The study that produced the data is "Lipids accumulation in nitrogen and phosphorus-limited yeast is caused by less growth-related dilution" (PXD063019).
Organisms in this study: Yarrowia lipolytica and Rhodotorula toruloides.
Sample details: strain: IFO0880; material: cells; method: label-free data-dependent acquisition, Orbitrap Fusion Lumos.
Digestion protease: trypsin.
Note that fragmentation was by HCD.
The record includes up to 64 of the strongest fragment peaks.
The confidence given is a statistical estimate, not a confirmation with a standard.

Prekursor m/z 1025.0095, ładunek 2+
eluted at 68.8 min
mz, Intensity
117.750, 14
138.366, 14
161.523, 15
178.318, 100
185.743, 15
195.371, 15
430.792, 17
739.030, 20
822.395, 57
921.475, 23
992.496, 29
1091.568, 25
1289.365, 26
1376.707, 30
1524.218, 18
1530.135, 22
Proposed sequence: TLGNESAGEVVAVGEGVEGFK (90%)
Modifications: none
Monoisotopic mass: 2048.0062 Da
Precursor mass error: -0.9 ppm
Intensity explained: 37%
Bonds covered: 5 of 20
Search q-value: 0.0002
Peptide ends: one end was not made by the enzyme
Order taken from the database: T1-A7, G8-V10, G14-K21
Annotated peaks:
- y8, 822.395
- y9, 921.475
- y10, 992.496
- y11, 1091.568
- y14, 1376.707